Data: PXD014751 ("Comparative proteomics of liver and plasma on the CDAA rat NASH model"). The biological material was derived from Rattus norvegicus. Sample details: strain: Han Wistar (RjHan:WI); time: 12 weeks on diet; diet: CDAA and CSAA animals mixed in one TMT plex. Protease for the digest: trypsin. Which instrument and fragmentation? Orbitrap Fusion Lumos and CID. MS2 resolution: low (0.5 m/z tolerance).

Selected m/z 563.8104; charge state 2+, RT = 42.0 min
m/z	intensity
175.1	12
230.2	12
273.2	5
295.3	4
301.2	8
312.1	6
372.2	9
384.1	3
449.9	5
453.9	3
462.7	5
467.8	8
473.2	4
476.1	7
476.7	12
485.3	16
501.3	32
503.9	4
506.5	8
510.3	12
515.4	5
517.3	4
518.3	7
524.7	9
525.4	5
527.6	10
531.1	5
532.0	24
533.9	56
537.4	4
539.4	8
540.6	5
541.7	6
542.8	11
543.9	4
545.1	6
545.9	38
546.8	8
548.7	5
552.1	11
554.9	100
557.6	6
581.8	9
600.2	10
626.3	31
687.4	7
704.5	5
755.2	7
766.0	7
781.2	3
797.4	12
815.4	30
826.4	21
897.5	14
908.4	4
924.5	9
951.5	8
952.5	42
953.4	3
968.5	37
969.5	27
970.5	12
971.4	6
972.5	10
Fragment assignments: y1 175.1, y2 312.1, y5 626.3, y7 826.4, b1 301.2, b2 372.2, b3 501.3, b5 687.4, b6 815.4, b7 952.5, b7++ 476.7, y4-NH3 510.3, b6-H2O 797.4, a1 273.2, a3 473.2, a7 924.5, precursor-H2O++ 554.9, b7 isotope 953.4
Candidate sequences: {"[+229.1629]-AAEVSQHR": "99%"}
Formula: C44[13C]4H80N15[15N]O15
Theoretical neutral mass: 1125.6094 Da
Mass error: -2.8 ppm
Intensity explained: 43%
Observed mass: 1125.606 Da